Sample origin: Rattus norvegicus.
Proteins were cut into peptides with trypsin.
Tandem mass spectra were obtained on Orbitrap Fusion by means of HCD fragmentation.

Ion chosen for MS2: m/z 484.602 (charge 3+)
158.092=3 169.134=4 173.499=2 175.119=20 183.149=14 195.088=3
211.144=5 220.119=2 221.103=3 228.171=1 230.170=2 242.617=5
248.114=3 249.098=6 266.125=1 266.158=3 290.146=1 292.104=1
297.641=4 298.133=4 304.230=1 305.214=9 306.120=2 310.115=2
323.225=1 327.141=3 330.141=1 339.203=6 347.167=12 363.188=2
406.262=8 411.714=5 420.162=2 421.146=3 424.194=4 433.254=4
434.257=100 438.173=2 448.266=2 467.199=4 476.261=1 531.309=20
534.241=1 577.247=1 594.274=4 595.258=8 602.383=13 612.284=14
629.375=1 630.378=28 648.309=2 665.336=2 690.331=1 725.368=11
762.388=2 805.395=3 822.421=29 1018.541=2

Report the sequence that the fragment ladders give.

Charge 3+ and m/z 484.602 put the neutral mass of the precursor at 1450.784 Da.

y ladder as read from the C-terminus, with water plus a proton (19.018) as the base:
y1 175.119: +156.101 = R
y2 290.146: +115.027 = D
y3 347.167: +57.021 = G
y5 612.284: +265.117 = a gap that may be H + Q (this step gives no order)
y6 725.368: +113.084 = L/I
y7 822.421: +97.053 = P
y9 1018.541: +196.120 = a gap that may be P + V (this step gives no order)
Interval from the last y ion to the full peptide (MH+): 433.25 = E with the terminal +304.21

b ladder, read from the N-terminal end, beginning with a proton (1.007):
b1 434.257: +433.250 = E with the terminal +304.21
b2 531.309: +97.052 = P
b3 630.378: +99.069 = V

These singly charged ions give only part of the sequence: (+304.21)-EPVPL<gap 265.117>GDR. Mass does not tell L from I, so L stands for either.

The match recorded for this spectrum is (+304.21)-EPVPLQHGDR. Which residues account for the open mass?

QH weighs 265.117, for the gap of 265.117.
The peptide's calculated mass is 1450.785 Da.

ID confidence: 99%
Ions assigned:
- 434.257: b1
- 822.421: y7
- 630.378: b3
- 531.309: b2
- 175.119: y1
- 612.284: y5
- 183.149: int(PL-CO)
- 602.383: a3
- 347.167: y3
- 725.368: y6
- 305.214: cleaved tag
- 595.258: y5-NH3
- 406.262: a1
- 339.203: int(PLQ)
- 242.617: y4(2+)
- 411.714: y7(2+)
- 211.144: int(PL)
- 467.199: y4-NH3
- 298.133: y5-NH3(2+)
- 594.274: y5-H2O
- 297.641: y5-H2O(2+)
- 195.088: int(HG)
- 805.395: y7-NH3
- 158.092: y1-NH3
- 310.115: int(HGD)
- 648.309: int(PLQHGD)
- 363.188: y6(2+)
- 1018.541: y9
- 438.173: int(QHGD)
- 266.125: int(QH)
- 476.261: int(PLQH)
- 290.146: y2
- 330.141: y3-NH3